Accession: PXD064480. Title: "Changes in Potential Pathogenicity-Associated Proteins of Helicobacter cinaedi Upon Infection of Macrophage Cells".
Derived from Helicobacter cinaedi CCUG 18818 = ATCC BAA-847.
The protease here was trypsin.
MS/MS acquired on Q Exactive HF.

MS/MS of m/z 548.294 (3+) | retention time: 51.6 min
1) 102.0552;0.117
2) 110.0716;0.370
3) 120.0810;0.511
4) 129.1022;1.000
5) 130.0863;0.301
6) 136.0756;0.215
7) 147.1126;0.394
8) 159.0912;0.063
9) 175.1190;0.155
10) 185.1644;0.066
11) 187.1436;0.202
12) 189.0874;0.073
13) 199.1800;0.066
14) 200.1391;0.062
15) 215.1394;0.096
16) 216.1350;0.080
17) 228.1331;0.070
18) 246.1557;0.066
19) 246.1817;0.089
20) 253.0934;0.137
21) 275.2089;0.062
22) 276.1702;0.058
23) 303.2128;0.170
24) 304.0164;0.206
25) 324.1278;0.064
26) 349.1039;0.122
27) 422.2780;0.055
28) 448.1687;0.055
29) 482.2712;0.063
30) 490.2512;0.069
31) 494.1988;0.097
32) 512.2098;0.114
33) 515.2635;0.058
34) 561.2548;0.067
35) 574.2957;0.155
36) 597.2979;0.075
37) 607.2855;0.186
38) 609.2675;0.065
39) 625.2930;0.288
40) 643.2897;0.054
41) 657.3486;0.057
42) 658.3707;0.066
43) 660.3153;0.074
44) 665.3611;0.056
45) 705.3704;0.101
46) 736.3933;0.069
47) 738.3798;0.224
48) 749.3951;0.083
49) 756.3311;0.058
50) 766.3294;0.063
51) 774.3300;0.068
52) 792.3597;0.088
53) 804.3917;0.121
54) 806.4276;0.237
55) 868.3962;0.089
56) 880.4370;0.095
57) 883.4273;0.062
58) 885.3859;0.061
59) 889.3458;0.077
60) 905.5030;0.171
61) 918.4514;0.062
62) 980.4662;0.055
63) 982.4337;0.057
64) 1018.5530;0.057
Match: HN[Deamidated]ATSLLVTSKDEVK
Reliability: very strong, 98%
Alternatives: none in contention
Molecular formula: C70H119N19O26 | Theoretical neutral mass: 1641.8574 Da | Share of listed intensity explained: 48% | Backbone bonds with an ion: 10 of 14 | Protein match: Tetraacyldisaccharide 4'-kinase (lpxK, A0AAI8MKQ1) | Position in protein: 254-268 | Protein's organism: Helicobacter cinaedi | Observed mass: 1641.860 Da
Peak identities: 102.06 = Imm-E | 110.07 = Imm-H | 129.10 = y1-H2O | 130.09 = y1-NH3 | 147.11 = y1 | 246.18 = y2 | 253.09 = b2 | 324.13 = b3 | 490.25 = y4 | 494.20 = b5-H2O | 512.21 = b5 | 597.30 = a6 | 607.29 = b6-H2O | 625.29 = b6 | 705.37 = y6 | 738.38 = b7 | 806.43 = y7 | 905.50 = y8